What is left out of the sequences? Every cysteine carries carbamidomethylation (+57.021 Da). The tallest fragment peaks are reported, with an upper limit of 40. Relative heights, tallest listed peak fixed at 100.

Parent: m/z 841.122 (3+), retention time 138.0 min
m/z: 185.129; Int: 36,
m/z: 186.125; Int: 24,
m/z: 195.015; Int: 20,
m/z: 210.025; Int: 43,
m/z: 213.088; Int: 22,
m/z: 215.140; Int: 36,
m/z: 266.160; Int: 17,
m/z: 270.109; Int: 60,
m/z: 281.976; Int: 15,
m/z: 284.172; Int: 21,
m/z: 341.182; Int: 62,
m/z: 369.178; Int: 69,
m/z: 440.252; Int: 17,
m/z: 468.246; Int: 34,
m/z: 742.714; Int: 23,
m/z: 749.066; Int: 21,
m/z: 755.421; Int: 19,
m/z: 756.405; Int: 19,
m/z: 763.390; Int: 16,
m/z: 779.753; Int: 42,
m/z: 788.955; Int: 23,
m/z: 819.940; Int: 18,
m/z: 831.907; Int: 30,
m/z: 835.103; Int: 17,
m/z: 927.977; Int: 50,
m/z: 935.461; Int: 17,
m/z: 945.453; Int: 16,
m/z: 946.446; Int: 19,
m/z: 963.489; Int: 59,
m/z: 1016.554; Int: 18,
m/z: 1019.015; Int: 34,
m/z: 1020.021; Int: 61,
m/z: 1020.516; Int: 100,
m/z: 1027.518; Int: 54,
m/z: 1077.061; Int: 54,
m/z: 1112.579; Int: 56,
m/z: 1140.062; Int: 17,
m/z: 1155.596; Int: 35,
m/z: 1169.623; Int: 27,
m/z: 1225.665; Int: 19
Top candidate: ALIGKGLDDEVRVPLPNGGEMNVK (prob. 0.90)
Modifications: none; Intensity explained: 32%; Protein: Transcription elongation factor GreA (greA, P64283); Observed mass: 2520.344 Da; Residues the ladder does not order: G4-K5, G6-D9, V11-V13, P14-L15, P16-K24
Identified fragments:
b2: 185.129
y14^2: 755.421
y22^3: 779.753
b15^2: 788.955
y15^2: 819.940
y9: 945.453
y19^2: 1020.021
y19^2 13C: 1020.516
y21^2: 1112.579
y11: 1155.596
y23^2: 1225.665

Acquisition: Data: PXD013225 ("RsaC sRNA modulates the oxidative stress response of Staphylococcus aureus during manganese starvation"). Sample: Staphylococcus aureus. Sample conditions: material: cytoplasmic proteins; method: label-free nanoLC-MS/MS. Protein digestion was performed with trypsin.